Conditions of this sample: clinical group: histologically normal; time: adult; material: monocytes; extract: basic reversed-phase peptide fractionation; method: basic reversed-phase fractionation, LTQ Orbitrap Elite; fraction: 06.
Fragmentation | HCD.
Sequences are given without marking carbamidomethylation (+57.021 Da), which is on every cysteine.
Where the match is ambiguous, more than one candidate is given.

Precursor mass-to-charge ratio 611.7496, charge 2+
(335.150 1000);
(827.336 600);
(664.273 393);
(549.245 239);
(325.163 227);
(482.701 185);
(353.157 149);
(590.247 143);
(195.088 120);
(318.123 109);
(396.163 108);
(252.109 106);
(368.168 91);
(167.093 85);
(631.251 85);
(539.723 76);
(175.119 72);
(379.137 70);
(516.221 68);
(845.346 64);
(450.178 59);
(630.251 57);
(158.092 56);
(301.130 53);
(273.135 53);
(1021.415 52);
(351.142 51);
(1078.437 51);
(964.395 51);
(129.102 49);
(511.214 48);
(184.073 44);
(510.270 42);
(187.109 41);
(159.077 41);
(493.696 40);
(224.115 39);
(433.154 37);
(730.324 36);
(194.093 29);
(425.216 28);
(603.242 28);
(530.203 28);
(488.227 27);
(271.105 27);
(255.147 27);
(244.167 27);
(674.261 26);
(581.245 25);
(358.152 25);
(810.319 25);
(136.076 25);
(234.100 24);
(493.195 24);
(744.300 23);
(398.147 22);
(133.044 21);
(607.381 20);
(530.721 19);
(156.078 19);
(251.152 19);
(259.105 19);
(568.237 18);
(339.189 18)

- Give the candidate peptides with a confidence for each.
  * (+43.01)-TGGHYDVDCR	99%

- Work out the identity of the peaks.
  imm(C(cam)) 133.04
imm(Y) 136.08
y1-NH3 158.09
GH-CO internal 167.09
y1 175.12
b2-H2O 184.07
GH internal 195.09
GGH internal 252.11
b3 259.11
HY-CO internal 273.14
HY internal 301.13
y2-NH3 318.12
y2 335.15
GHY internal 358.15
a4 368.17
b4 396.16
y3-NH3 433.15
y3 450.18
y7++ 482.70
YDVD internal 493.20
y8++ 511.21
y9-H2O++ 530.72
y9++ 539.72
y4 549.25
p-NH3++ 603.24
y5 664.27
y6 827.34
y7 964.40
y8 1021.42
y9 1078.44

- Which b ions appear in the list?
  b3 and b4.

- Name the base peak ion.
  m/z 335.150 is due to y2, that is, the last 2 residues (CR), charge 1+.

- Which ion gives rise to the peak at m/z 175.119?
  m/z 175.119 represents y1, namely the last residue (R), charge 1+.